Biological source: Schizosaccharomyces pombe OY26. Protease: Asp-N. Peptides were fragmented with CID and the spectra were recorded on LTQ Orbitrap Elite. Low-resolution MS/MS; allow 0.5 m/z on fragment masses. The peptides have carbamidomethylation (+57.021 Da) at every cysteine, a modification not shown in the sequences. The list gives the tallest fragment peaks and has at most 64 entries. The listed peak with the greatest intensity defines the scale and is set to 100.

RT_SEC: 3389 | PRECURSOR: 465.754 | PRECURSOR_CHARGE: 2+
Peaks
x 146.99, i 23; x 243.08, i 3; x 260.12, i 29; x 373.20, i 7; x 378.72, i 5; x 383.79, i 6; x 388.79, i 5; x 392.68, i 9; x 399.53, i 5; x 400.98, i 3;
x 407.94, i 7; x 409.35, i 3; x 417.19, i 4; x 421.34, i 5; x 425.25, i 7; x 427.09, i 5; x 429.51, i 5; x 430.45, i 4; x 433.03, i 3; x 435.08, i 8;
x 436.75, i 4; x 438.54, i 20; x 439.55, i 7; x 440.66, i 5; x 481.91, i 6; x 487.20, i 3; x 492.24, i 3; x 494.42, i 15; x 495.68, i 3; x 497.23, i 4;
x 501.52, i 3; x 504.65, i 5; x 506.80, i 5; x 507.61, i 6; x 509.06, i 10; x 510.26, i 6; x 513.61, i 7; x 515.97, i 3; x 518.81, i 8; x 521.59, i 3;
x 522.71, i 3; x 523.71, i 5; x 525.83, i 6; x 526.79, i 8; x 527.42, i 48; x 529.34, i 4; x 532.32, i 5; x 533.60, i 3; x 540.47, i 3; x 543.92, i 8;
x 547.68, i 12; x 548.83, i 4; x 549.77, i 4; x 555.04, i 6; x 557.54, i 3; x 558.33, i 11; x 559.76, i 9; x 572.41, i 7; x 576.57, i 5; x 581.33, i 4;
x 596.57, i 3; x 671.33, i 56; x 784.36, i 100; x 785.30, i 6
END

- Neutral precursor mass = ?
  929.493 Da, from (m/z − 1.00728) × 2.

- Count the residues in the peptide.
  Length: 8 residues.

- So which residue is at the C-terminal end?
  The residue is glutamine (Q).

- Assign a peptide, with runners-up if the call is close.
  DTRNALLQ (99%)

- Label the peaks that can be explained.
  y1 = 146.99, y2 = 260.12, y5 = 558.33, b4 = 487.20, b6 = 671.33, b7 = 784.36, b7++ = 392.68, y2-NH3 = 243.08, b7 13C = 785.30

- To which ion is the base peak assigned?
  The m/z 784.36 peak is b7, meaning the first 7 residues (DTRNALL), charge 1+.

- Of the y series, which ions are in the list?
  y1, y2 and y5.

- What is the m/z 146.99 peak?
  m/z 146.99 is labelled y1, which refers to the last residue (Q), charge 1+.